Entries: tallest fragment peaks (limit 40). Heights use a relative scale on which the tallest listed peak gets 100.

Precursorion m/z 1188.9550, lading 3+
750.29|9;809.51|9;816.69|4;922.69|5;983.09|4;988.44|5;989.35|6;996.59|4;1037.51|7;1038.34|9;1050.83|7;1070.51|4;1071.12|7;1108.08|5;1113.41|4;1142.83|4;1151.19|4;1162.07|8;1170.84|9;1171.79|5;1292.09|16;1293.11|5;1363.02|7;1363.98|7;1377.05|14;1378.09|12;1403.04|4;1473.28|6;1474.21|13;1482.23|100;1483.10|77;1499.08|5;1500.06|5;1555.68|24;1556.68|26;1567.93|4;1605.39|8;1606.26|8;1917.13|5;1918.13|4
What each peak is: y13 2+ (750.29) | y24 2+ (1292.09) | y26 2+ (1377.05) | y28 2+ (1482.23) | y28 3+ (988.44) | y29 2+ (1555.68) | y29 3+ (1037.51)
ID: DLQVFPIGLGTNAVGGHNLYPNLNEETGKELVR
Certainty: 60%
Other candidates: none found

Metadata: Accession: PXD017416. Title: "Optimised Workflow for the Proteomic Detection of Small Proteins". This one is from Bacillus subtilis subsp. subtilis str. 168. Conditions of this sample: strain: 168 trp+; material: cells (intracellular proteins); extract: Arg-C digest; method: LTQ Orbitrap Elite, CID. Fragmentation used: CID. Fragment masses are of low resolution, good to about 0.5 m/z.